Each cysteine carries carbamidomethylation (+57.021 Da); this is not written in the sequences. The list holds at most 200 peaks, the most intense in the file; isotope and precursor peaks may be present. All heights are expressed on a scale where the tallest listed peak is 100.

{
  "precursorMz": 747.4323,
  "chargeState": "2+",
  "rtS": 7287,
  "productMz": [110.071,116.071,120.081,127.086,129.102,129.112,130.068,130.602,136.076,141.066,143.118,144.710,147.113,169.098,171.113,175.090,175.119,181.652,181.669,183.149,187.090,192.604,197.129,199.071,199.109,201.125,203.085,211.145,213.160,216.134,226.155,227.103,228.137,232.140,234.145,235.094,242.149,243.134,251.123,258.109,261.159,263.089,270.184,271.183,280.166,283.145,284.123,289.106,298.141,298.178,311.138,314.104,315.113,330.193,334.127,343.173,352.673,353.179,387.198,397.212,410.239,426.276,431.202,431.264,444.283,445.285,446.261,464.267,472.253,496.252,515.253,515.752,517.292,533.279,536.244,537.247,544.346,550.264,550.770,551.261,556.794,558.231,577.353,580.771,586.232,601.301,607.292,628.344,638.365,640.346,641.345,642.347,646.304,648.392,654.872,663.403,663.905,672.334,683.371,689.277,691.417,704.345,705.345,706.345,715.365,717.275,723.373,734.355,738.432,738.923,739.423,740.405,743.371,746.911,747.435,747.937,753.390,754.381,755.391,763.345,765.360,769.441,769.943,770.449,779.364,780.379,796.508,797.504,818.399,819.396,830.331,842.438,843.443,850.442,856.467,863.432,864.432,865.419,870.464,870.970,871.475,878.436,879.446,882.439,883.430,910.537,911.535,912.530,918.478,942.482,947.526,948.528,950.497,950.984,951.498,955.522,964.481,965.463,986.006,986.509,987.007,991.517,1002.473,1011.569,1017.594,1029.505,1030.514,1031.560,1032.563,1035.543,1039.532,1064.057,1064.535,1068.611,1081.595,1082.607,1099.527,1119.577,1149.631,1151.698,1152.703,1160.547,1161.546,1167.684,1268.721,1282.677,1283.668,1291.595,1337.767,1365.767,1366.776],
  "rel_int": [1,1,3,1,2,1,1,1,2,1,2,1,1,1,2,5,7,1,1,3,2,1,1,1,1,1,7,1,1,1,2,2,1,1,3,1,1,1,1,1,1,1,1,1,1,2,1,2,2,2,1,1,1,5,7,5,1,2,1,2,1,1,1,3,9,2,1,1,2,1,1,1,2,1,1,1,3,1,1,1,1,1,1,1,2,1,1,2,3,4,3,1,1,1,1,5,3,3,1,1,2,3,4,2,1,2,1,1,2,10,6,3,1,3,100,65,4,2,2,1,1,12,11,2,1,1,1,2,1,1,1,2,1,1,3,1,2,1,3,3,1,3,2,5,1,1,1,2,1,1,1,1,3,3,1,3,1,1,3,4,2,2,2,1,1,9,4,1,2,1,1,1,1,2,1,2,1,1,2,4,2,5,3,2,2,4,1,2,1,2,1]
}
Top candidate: RADQLGVPLAQIGR (prob. 60%); KPTVLVIDQIPDR (prob. 20%); none of these (prob. 20%)
More than one sequence is compatible with the scan.
Identified fragments, assuming the first:
precursor(2+) 747.435
precursor(2+) M+1 747.937
precursor-NH3(2+) 738.923
y1 175.119
precursor-NH3(2+) M+1 739.423
b3 343.173
y11 1151.698
b7 740.405
precursor-H2O(2+) 738.432
y11 M+1 1152.703
b11 1149.631
y13 1337.767
b7-NH3 723.373
y9 910.537
y2 232.140
a1 129.112
Likely co-fragmented peptide: MAMMFEDGHPLSK/2 at m/z 747.33, with y1 147.113, b2 203.085, y2 234.145, b3 334.127, y4 444.283, y6 638.365, y7 753.390, y8 882.439, y9 1029.505, y10 1160.547

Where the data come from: Sample origin: Mycobacterium tuberculosis H37Rv. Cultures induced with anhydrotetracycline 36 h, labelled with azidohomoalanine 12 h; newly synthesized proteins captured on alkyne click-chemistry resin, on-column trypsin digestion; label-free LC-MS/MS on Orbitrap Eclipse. Digestion of the proteins employed trypsin. Acquired on Orbitrap Eclipse.